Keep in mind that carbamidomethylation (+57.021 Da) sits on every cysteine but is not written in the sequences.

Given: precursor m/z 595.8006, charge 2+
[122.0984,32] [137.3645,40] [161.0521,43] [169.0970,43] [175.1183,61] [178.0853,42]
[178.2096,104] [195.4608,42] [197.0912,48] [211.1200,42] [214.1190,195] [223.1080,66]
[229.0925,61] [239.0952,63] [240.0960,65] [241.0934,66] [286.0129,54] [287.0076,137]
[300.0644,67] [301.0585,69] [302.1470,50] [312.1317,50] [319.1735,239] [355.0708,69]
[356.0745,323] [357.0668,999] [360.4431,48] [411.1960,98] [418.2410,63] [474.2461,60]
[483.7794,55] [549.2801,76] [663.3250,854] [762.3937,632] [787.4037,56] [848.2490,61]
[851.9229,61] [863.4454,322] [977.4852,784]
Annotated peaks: y1 +R at 175.1183 | y3 +GS at 319.1735 | y4 +V at 418.2410 | y5 +M at 549.2801 | y6 +N at 663.3250 | y7 +V at 762.3937 | y8 +T at 863.4454 | y9 +N at 977.4852 | b2 +VN at 214.1190 | y3-17 at 302.1470 | b2-17 at 197.0912 | b4-18 at 411.1960 | internal-NN at 229.0925
Possible identities:
#1 VNNTVNMVGSR - 99%
Chemical formula: C47H83N17O17S; Monoisotopic mass: 1189.5874 Da; Mass error: -0.6 ppm; Observed mass: 1189.587 Da; Order taken from the database: V1-N2, G9-S10

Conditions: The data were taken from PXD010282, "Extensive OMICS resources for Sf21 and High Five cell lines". The study covers Spodoptera frugiperda and Trichoplusia ni. Sample conditions: strain: High Five; material: cells; extract: tryptic peptides, high pH reversed-phase prefractionated; method: MaxQuant Andromeda peak list, HCD FTMS. Protease: trypsin. Where isotope peaks gave a fragment's charge, it was converted to its singly charged m/z.